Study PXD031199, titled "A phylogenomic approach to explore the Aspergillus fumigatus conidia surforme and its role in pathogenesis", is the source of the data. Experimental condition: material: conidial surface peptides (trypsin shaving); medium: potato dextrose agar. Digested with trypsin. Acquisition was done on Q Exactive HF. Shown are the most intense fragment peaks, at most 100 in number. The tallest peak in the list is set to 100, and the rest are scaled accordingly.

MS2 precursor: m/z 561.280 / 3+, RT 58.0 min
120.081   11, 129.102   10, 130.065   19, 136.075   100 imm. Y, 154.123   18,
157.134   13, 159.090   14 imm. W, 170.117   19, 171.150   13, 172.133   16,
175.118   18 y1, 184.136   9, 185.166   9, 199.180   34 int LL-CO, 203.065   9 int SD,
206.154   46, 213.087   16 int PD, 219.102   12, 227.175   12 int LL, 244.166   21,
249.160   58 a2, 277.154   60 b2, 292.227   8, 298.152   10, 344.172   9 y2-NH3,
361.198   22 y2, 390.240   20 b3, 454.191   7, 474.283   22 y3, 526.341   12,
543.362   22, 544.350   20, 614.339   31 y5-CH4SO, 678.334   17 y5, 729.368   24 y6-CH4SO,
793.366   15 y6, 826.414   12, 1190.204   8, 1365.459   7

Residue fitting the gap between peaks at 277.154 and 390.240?
For a gap of 113.086, the match is leucine or isoleucine (L/I), with residue mass 113.084.

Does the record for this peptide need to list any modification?
Yes, specifically oxidation on M11.

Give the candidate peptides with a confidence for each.
1) YLLISDSPDGM(+15.99)IWR, probability 0.99

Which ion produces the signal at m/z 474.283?
Ion: y3. m/z: 474.283. Corresponds to the last 3 residues (IWR), charge 1+.